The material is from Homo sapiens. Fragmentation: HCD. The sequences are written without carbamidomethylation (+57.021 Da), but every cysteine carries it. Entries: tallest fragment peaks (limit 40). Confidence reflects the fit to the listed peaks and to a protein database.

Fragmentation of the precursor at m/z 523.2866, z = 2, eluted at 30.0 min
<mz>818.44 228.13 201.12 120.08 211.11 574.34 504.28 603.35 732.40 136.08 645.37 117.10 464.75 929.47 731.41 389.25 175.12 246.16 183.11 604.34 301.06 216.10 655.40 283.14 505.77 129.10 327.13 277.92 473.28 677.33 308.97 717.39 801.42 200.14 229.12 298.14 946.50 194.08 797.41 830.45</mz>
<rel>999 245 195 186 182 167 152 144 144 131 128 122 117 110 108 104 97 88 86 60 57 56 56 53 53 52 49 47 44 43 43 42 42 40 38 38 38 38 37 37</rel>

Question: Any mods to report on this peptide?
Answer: No, nothing to report.

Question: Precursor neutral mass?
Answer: M = (m/z − 1.00728) × 2 = 1044.559 Da.

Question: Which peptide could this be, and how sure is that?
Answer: VQSQVDTLR
Posterior probability: 99%

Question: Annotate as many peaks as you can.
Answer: y1 (175.12), a2 (200.14), b2-NH3 (211.11), internal QS (216.10), b2 (228.13), b3-NH3 (298.14), y3 (389.25), y8-H2O^2 (464.75), y4 (504.28), y5 (603.35), y6 (731.41), y7 (818.44), y8-NH3 (929.47), y8 (946.50)

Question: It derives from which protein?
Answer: Pre-B-cell leukemia transcription factor 1 (PBX1, P40424), residues 367 to 375; the same sequence is also encoded elsewhere (other genes: 1).